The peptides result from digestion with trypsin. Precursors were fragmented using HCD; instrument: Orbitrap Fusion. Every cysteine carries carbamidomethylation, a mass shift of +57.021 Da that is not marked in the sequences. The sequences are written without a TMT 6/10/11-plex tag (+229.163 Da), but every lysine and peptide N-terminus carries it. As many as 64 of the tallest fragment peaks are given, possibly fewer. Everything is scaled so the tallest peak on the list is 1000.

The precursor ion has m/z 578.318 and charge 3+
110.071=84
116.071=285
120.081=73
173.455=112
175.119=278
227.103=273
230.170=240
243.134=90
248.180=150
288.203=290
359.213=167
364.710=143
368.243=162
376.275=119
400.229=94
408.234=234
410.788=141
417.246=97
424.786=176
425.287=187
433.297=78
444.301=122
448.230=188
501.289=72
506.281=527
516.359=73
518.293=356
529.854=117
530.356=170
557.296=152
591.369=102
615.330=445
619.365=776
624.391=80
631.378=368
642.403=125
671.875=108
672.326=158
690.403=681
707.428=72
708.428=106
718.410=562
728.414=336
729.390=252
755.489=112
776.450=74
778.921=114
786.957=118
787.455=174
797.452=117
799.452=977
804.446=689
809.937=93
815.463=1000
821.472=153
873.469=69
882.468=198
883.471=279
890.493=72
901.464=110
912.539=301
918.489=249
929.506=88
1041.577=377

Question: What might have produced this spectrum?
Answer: EFLANNPSLTEIR
Reliability: very high

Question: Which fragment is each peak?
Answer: imm(F) (120.081) | y1 (175.119) | whole tag (230.170) | internal-EI (243.134) | y2 (288.203) | b1 (359.213) | y7^2 (408.234) | y3 (417.246) | b2 (506.281) | y4 (518.293) | a3 (591.369) | b3 (619.365) | y5 (631.378) | b4 (690.403) | y6 (718.410) | a5 (776.450) | y7-18 (797.452) | b5 (804.446) | y7 (815.463) | a6 (890.493) | b6-17 (901.464) | b6 (918.489) | y8 (929.506)

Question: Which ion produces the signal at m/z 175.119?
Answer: m/z 175.119 = y1; the last residue (R), charge 1+.